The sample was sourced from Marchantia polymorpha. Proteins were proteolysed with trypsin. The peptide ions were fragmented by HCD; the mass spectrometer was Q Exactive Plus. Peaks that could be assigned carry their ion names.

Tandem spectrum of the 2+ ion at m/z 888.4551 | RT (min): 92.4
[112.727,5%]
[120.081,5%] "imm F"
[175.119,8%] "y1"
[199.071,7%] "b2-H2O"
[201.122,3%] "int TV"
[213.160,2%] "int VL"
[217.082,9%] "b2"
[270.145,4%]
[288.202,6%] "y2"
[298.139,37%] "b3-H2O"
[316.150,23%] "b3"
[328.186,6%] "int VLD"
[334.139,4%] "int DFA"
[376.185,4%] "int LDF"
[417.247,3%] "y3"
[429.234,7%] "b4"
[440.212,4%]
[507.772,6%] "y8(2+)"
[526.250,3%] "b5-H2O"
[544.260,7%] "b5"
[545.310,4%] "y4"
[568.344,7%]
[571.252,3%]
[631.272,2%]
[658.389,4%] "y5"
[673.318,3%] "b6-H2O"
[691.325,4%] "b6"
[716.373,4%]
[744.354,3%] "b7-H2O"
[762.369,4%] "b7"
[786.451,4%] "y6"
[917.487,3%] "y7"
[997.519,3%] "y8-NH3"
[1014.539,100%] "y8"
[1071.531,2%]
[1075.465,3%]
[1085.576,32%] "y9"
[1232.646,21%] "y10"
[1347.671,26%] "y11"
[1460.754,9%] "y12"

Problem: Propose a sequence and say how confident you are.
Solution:
* DTVLDFAPMQLQEIR (prob. 99%)

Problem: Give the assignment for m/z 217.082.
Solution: m/z 217.082 = b2; the first 2 residues (DT), charge 1+.

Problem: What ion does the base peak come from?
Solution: At m/z 1014.539 the ion is y8, which denotes the last 8 residues (PMQLQEIR), charge 1+.

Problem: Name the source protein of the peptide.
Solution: Uncharacterized protein (AXG93_1162s1140, A0A176WQ40), residues 157 to 171; it is shared, with other genes numbering 1.

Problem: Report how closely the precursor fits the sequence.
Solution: The mass error is +1.8 ppm, as the calculated m/z is 888.4535.